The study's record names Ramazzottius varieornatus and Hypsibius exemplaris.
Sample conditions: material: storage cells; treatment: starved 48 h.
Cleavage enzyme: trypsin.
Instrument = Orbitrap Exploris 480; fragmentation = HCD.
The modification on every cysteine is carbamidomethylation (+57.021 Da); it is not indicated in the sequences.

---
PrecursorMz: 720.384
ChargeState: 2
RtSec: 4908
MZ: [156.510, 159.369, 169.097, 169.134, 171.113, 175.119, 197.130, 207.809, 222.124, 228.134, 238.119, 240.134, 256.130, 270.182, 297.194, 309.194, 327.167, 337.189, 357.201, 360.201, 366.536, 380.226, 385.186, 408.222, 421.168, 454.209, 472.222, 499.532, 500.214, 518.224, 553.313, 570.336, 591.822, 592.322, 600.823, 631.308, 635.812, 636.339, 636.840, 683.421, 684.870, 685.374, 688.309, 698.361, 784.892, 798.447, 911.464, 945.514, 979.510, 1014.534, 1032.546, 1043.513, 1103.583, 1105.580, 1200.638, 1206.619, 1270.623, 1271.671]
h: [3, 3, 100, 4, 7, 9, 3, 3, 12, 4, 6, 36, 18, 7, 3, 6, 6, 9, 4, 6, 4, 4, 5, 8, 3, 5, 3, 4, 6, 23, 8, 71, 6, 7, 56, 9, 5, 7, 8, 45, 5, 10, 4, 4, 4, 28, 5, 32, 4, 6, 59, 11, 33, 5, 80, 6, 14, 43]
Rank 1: APAPASFDIPLGQR
Estimated confidence: confident
Chemical formula: C65H102N18O19
Theoretical neutral mass: 1438.7569 Da
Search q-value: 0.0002
Source protein: Uncharacterized protein (RvY_17634-1, A0A1D1W2V1)
Location: 157-170
Species: Ramazzottius varieornatus
Neutral mass: 1438.753 Da
Peaks accounted for: b(2) (169.097), int LG (171.113), y(1) (175.119), b(3)-H2O (222.124), int PAS-H2O (238.119), b(3) (240.134), int PAS (256.130), a(4) (309.194), int APAS (327.167), b(4) (337.189), y(3) (360.201), a(5) (380.226), b(5) (408.222), int ASFD (421.168), int PASFD (518.224), y(5)-NH3 (553.313), y(5) (570.336), y(11)-H2O²⁺ (591.822), y(11)-H2O²⁺ 13C (592.322), y(11)²⁺ (600.823), int PASFDI (631.308), y(12)²⁺ (636.339), y(12)²⁺ 13C (636.840), y(6) (683.421), y(13)²⁺ (684.870), y(7) (798.447), y(8) (945.514), y(9)-H2O (1014.534), y(9) (1032.546), y(10) (1103.583), y(11) (1200.638), y(12) (1271.671)